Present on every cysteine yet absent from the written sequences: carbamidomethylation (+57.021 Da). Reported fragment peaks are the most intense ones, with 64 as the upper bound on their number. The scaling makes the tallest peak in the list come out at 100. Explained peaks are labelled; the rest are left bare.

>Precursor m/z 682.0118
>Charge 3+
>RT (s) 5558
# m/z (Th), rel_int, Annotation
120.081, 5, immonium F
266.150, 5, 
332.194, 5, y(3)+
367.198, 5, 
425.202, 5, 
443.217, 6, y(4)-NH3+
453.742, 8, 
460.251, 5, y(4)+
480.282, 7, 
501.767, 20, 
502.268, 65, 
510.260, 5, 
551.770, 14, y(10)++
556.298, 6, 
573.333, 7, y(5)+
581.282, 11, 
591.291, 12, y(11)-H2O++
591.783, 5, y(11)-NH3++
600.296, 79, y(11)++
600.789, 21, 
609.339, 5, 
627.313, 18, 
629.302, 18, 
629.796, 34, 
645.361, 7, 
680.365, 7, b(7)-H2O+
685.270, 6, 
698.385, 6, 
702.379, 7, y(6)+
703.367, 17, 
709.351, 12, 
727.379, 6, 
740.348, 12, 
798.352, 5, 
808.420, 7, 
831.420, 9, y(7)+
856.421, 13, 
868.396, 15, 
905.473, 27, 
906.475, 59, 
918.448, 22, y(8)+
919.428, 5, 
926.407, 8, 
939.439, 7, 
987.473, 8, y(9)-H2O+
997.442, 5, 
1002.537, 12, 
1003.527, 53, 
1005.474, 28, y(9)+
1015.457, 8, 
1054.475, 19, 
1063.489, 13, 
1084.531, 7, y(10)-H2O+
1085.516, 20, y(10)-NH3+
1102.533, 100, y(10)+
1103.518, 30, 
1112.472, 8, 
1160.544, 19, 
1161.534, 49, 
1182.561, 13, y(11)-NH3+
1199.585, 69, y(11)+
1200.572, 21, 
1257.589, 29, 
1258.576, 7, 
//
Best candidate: AN[+0.9840]PTVTLFPPSSEELQANK
Estimated confidence: probable, 90%
Modifications: deamidation on N2 | Precursor error: -1.2 ppm | Neutral mass: 2043.014 Da | Order taken from the database: A1-F8, A17-K19

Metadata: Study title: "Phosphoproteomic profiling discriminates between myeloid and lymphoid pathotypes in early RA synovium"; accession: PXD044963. This one is from Homo sapiens. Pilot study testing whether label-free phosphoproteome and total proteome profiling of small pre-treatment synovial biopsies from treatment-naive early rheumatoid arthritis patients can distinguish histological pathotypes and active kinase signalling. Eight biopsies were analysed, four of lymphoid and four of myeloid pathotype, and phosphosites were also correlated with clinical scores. Frozen synovial tissue homogenised in 8 M urea with phosphatase inhibitors; 25 µg protein reduced, alkylated, trypsin digested; TiO2 phosphopeptide enrichment for phospho fraction; nanoLC (120 min gradient) on Q Exactive Plus, DDA top15, label-free. Digestion enzyme: trypsin.